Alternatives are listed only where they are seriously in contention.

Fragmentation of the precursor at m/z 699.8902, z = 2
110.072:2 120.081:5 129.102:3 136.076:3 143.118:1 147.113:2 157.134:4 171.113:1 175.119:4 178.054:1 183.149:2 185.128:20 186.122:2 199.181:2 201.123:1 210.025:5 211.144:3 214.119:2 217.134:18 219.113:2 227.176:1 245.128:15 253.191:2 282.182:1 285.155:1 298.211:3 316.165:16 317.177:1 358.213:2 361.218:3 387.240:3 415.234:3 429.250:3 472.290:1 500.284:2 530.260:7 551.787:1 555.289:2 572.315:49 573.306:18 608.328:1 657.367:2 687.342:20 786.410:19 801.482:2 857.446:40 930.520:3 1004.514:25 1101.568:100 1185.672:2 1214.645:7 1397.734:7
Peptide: LALPFAVDPNSVR
Reliability: very high
Modified residues: none; Molecular formula: C64H103N17O18; Theoretical neutral mass: 1397.7667 Da; Precursor mass error: -0.6 ppm; Explained intensity: 84%; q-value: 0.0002; Precursor neutral mass: 1397.766 Da; Order not shown by the fragments: L1-A2, P9-N10, S11-V12
Annotated peaks: 120.081 (imm. F) | 143.118 (internal AV-28) | 157.134 (a2) | 171.113 (internal AV) | 175.119 (y1) | 183.149 (internal LP-28) | 185.128 (b2) | 211.144 (internal LP) | 217.134 (internal PF-28) | 219.113 (internal FA) | 245.128 (internal PF) | 282.182 (internal ALP) | 298.211 (b3) | 316.165 (internal PFA) | 358.213 (internal LPF) | 361.218 (y3) | 415.234 (internal PFAV) | 429.250 (internal ALPF) | 530.260 (internal PFAVD) | 555.289 (y5-17) | 572.315 (y5) | 687.342 (y6) | 786.410 (y7) | 857.446 (y8) | 1004.514 (y9) | 1101.568 (y10) | 1214.645 (y11)

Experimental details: Sample origin: Acanthamoeba castellanii str. Neff. Sample conditions: strain: Neff; material: purified mature cyst walls. Enzyme: trypsin.